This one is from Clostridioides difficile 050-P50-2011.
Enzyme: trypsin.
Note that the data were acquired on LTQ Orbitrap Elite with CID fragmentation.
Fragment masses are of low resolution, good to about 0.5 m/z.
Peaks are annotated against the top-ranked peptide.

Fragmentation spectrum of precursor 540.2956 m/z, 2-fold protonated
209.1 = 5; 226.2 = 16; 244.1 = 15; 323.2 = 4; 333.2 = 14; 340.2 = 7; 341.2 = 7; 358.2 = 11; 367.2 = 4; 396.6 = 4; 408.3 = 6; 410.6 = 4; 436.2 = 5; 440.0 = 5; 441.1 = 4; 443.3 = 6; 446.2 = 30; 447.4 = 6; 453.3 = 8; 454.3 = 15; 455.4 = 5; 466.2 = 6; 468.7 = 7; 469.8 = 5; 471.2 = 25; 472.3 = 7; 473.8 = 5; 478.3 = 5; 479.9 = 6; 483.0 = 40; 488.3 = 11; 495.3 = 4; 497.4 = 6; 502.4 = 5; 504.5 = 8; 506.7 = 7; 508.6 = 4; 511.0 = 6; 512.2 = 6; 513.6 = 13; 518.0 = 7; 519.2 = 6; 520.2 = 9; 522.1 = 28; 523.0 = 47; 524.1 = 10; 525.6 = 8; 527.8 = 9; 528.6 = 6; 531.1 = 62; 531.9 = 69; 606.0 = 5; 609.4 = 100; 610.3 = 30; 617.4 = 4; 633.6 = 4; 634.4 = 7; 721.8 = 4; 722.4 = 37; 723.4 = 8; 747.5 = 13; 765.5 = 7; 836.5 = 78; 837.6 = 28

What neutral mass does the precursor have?
1078.577 Da. Working: subtract the proton mass 1.00728 from the m/z, then multiply by 2.

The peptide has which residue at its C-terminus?
That is arginine (R).

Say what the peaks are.
333.2 = y3 +TGR | 446.2 = y4 +I | 609.4 = y5 +Y | 722.4 = y6 +I | 836.5 = y7 +N | 483.0 = y8++ +K | 244.1 = b2 +DK | 358.2 = b3 +N | 471.2 = b4 +I | 634.4 = b5 +Y | 747.5 = b6 +I | 226.2 = b2-H2O | 340.2 = b3-H2O | 341.2 = b3-NH3 | 454.3 = b4-NH3 | 617.4 = b5-NH3 | 531.1 = precursor-H2O++ | 447.4 = y4 iso1 | 455.4 = b4-NH3 iso1 | 472.3 = b4 iso1 | 610.3 = y5 iso1 | 723.4 = y6 iso1 | 837.6 = y7 iso1

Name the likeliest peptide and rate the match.
1) DKNIYITGR, 0.99

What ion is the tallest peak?
The peak at m/z 609.4 is assigned to y5, which represents the last 5 residues (YITGR), charge 1+.